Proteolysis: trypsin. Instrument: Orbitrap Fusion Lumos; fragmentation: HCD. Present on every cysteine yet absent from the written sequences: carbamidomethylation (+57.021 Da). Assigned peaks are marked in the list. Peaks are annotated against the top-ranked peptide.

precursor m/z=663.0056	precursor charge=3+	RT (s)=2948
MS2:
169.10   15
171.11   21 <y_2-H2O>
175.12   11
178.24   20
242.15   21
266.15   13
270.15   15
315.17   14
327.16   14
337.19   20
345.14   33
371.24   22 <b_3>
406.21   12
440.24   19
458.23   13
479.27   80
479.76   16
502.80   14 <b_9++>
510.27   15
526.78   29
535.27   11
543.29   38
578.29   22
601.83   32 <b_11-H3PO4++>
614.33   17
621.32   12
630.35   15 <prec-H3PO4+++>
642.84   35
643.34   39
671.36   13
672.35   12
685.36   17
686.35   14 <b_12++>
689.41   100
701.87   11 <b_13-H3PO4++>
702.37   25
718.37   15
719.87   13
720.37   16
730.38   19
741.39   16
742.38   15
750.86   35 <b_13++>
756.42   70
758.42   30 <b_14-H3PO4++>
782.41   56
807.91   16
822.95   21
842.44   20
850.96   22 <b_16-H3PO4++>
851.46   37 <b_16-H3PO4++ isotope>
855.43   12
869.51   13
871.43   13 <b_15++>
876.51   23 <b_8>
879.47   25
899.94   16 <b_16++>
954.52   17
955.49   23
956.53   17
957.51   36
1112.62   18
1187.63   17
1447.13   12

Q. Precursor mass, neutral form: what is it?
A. 1985.995 Da = 3 × (m/z − 1.00728).

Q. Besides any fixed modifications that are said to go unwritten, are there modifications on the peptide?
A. Yep: phosphorylation on S10.

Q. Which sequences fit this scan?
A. TLRPLSHAKS[+79.9663]EAELQGLG
Conf.: high

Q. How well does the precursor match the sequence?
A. Error in ppm: +0.7 (calculated m/z 663.0051).

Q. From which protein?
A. SH2 domain-containing protein 5 (Sh2d5, Q8JZW5), residues 412 to 429.

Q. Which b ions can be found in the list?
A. b3, b8, b9, b12, b13, b15 and b16.

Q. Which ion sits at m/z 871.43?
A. Ion b_15++ is the peak at m/z 871.43: the first 15 residues (TLRPLSHAKSEAELQ), charge 2+.